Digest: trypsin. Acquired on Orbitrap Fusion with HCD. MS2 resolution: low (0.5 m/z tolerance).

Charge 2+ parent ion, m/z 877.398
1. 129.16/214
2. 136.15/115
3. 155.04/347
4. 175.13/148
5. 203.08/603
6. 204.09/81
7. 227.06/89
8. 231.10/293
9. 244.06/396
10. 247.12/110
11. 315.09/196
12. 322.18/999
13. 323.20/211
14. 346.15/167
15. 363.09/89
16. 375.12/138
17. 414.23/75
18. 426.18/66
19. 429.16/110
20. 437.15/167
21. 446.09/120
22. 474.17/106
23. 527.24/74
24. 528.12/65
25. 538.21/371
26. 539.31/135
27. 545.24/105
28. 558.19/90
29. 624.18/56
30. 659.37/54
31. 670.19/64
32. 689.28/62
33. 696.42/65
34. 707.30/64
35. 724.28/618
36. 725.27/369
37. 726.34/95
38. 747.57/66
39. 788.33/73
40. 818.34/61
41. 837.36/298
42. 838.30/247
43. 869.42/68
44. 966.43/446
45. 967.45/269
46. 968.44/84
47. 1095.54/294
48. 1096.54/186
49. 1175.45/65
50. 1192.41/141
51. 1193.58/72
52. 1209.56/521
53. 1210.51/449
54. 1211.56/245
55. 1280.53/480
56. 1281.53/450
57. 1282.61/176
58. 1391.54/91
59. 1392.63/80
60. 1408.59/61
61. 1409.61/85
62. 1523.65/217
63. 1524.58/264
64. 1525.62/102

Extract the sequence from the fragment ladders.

A precursor at m/z 877.398 with charge 2+ means a neutral mass of 1752.781 Da.

y ladder as read from the C-terminus, with water plus a proton (19.018) as the base:
y1 175.13: +156.11 = R
y2 322.18: +147.05 = F
y3 437.15: +114.97 = D
y4 538.21: +101.06 = T
y5 724.28: +186.07 = W
y6 837.36: +113.08 = L/I
y7 966.43: +129.07 = E
y8 1095.54: +129.11 = E
y9 1209.56: +114.02 = N
y10 1280.53: +70.97 = A
y11 1408.59: +128.06 = K/Q
y12 1523.65: +115.06 = D
Taking the last y ion from MH+ leaves 230.14 = a gap that could be D + D, or E + T, or M + V

The b ladder begins at 1.007 (a proton) and is read from the N-terminus:
b2 231.10: +230.09 = a gap that could be D + D, or E + T, or M + V
b3 346.15: +115.05 = D
b4 474.17: +128.02 = K/Q
b5 545.24: +71.07 = A
b6 659.37: +114.13 = N
b7 788.33: +128.96 = E

The steps fix <gap 230.09>D(K/Q)ANEELWTDFR, where a mass stands for residues that they leave open. Any L could be I.

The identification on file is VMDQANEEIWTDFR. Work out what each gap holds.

230.09 Da is VM, whose residues add up to 230.109.
The whole peptide comes to 1752.778 Da, against 1752.781 measured.

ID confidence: 0.99
Marked peaks: 175.13 = y_1, 203.08 = a_2, 231.10 = b_2, 322.18 = y_2, 346.15 = b_3, 437.15 = y_3, 446.09 = a_4, 474.17 = b_4, 527.24 = b_5-H2O, 538.21 = y_4, 539.31 = y_4 13C, 545.24 = b_5, 659.37 = b_6, 707.30 = y_5-NH3, 724.28 = y_5, 725.27 = y_5 13C, 788.33 = b_7, 837.36 = y_6, 966.43 = y_7, 967.45 = y_7 13C, 1095.54 = y_8, 1096.54 = y_8 13C, 1192.41 = y_9-NH3, 1193.58 = y_9-NH3 13C, 1209.56 = y_9, 1210.51 = y_9 13C, 1280.53 = y_10, 1281.53 = y_10 13C, 1391.54 = y_11-NH3, 1392.63 = y_11-NH3 13C, 1408.59 = y_11, 1523.65 = y_12